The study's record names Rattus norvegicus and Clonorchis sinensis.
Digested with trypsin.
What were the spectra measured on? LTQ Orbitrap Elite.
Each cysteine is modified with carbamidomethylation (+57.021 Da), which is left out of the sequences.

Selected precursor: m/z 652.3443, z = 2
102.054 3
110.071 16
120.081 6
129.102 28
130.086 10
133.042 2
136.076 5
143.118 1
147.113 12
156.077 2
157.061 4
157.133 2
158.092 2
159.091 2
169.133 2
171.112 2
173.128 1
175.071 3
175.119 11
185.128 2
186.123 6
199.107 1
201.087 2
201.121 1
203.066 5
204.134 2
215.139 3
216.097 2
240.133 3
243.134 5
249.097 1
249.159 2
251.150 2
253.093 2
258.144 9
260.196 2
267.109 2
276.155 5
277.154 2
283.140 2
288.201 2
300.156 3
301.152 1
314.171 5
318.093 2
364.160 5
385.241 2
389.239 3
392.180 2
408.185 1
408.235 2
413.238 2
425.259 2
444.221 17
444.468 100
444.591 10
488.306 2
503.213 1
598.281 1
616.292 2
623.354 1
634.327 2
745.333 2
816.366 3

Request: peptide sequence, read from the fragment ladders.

The precursor ion at m/z 652.3443 carries charge 2+, so its neutral mass is 1302.674 Da.

y-ion series, C-terminus onward, starting at 19.018 (water plus a proton):
y1 147.113: +128.095 = K
y2 276.155: +129.042 = E
y3 389.239: +113.084 = L/I
y4 488.306: +99.067 = V
From the final y ion to the whole peptide (MH+): 815.38 = an unread stretch

Starting from a proton (1.007), the b series reads from the N-terminus:
b2 203.066: +202.059 = a gap that could be A + M, or D + S
b3 318.093: +115.027 = D
b5 503.213: +185.120 = a gap that could be G + K
b6 616.292: +113.079 = L/I
b7 745.333: +129.041 = E
b8 816.366: +71.033 = A

Combined: (202.059 Da)D(185.120 Da)LEAVLEK. These steps give only the mass of each gap. L is written for L/I.

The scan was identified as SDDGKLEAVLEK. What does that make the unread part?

202.059 = SD (calculated 202.059)
185.120 = GK (calculated 185.116)
Calculated mass 1302.667 Da; observed 1302.674 Da.

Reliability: 0.99
Annotation:
y1 +K: 147.113
y2 +E: 276.155
y3 +L: 389.239
y4 +V: 488.306
b2 +SD: 203.066
b3 +D: 318.093
b5 +GK: 503.213
b6 +L: 616.292
b7 +E: 745.333
b8 +A: 816.366
y1-H2O: 129.102
y1-NH3: 130.086
y2-H2O: 258.144
b6-H2O: 598.281
a2: 175.071
E immonium: 102.054